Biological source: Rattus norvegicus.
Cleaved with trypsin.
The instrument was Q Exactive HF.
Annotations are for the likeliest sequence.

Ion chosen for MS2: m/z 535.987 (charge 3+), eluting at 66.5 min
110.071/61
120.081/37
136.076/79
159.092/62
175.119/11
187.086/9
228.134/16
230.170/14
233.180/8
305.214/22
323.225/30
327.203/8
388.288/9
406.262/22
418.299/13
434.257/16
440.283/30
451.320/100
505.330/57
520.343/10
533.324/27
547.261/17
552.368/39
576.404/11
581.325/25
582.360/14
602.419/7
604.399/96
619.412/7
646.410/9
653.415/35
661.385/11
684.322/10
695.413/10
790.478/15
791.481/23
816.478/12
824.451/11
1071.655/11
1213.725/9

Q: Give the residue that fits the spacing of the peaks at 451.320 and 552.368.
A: The interval measures 101.048 and matches threonine (T), residue mass 101.048.

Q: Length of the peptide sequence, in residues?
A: The peptide is 8 residues long.

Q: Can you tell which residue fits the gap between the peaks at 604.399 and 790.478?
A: Taking the difference yields 186.079, in agreement with tryptophan (W), residue mass 186.079.

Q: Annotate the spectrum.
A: 136.076 is immonium Y, 159.092 is immonium W, 305.214 is cleaved tag, 406.262 is b(1), 451.320 is y(1), 505.330 is b(2), 552.368 is y(2), 576.404 is a(3), 604.399 is b(3), 653.415 is y(3), 790.478 is b(4), 816.478 is y(4)

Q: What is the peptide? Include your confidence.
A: [+304.2071]-TVVWYTTK[+304.2071] (almost certain)

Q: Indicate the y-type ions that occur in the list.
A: y1, y2, y3 and y4.